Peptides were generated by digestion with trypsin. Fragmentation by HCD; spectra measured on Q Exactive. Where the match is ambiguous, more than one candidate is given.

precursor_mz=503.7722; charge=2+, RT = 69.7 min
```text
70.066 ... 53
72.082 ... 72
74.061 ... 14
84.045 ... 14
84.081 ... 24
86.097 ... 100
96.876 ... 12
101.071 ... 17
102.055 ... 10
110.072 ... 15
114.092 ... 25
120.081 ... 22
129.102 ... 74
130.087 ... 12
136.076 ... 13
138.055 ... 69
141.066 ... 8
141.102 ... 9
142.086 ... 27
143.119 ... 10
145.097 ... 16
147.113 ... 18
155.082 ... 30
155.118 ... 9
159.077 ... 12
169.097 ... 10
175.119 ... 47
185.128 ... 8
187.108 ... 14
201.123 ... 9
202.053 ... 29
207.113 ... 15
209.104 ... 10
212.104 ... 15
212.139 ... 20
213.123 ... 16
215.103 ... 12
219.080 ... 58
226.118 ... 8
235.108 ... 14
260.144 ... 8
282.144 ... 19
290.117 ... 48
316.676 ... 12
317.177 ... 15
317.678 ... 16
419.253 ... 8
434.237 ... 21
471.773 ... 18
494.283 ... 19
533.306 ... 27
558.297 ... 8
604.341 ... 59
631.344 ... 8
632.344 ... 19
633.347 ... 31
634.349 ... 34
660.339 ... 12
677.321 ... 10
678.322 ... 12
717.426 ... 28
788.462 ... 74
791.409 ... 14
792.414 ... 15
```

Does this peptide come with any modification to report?
Yes, list oxidation on M2.

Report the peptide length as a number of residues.
It has 10 residues.

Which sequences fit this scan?
AM[Oxidation]ALAVTASR - secure

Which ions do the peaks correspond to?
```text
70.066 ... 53 ?
72.082 ... 72 imm(V)
74.061 ... 14 imm(T)
84.045 ... 14 ?
84.081 ... 24 ?
86.097 ... 100 imm(L/I)
96.876 ... 12 ?
101.071 ... 17 ?
102.055 ... 10 ?
110.072 ... 15 ?
114.092 ... 25 ?
120.081 ... 22 ?
129.102 ... 74 ?
130.087 ... 12 ?
136.076 ... 13 ?
138.055 ... 69 ?
141.066 ... 8 ?
141.102 ... 9 ?
142.086 ... 27 ?
143.119 ... 10 ?
145.097 ... 16 ?
147.113 ... 18 ?
155.082 ... 30 b2-64
155.118 ... 9 ?
159.077 ... 12 ?
169.097 ... 10 ?
175.119 ... 47 y1
185.128 ... 8 ?
187.108 ... 14 ?
201.123 ... 9 ?
202.053 ... 29 ?
207.113 ... 15 ?
209.104 ... 10 ?
212.104 ... 15 ?
212.139 ... 20 ?
213.123 ... 16 ?
215.103 ... 12 ?
219.080 ... 58 b2
226.118 ... 8 b3-64
235.108 ... 14 ?
260.144 ... 8 ?
282.144 ... 19 ?
290.117 ... 48 b3
316.676 ... 12 ?
317.177 ... 15 ?
317.678 ... 16 ?
419.253 ... 8 ?
434.237 ... 21 y4
471.773 ... 18 parent-64^2
494.283 ... 19 ?
533.306 ... 27 y5
558.297 ... 8 ?
604.341 ... 59 y6
631.344 ... 8 ?
632.344 ... 19 ?
633.347 ... 31 ?
634.349 ... 34 ?
660.339 ... 12 ?
677.321 ... 10 ?
678.322 ... 12 ?
717.426 ... 28 y7
788.462 ... 74 y8
791.409 ... 14 ?
792.414 ... 15 ?
```

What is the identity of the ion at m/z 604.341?
Peak m/z 604.341 -> y6: the last 6 residues (AVTASR), charge 1+.